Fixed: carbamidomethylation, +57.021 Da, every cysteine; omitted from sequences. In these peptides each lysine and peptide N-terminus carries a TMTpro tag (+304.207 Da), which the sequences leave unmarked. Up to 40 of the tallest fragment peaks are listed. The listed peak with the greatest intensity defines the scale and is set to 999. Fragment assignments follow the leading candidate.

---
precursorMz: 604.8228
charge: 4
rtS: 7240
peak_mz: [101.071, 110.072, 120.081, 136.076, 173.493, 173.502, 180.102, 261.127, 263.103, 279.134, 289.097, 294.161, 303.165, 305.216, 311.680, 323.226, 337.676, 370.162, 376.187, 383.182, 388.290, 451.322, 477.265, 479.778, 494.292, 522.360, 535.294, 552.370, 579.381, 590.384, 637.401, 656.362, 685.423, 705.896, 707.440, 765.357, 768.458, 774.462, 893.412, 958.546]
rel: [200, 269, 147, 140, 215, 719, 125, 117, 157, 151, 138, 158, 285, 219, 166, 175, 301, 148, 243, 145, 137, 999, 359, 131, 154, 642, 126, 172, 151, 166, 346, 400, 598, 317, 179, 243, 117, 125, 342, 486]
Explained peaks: immonium Q at 101.071 | immonium H at 110.072 | tag ion at 305.216 | y1 at 451.322 | b2 at 477.265 | y5^2 at 479.778 | y6-NH3^2 at 535.294 | y2 at 637.401 | y9^2 at 656.362 | y10^2 at 705.896 | b4 at 765.357 | y3 at 774.462 | b5 at 893.412 | y5 at 958.546
Hits:
#1 GDQCQLVGPAQPSHWK - 0.99
Modified residues: only the fixed ones
Molecular formula: C94[13C]14H168N26[15N]4O30S
Precursor mass error: +0.3 ppm
Explained intensity: 44%
Bond coverage: 9 of 15
Protein: Plectin (Plec, Q9QXS1)
Residues: 970-985
Stretches of unproven order: G1-D2, Q3-C4, G8-Q11, P12-S13

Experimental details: The sample was taken from Mus musculus. The digestion used trypsin. The peptide ions were fragmented by HCD; the mass spectrometer was Orbitrap Fusion.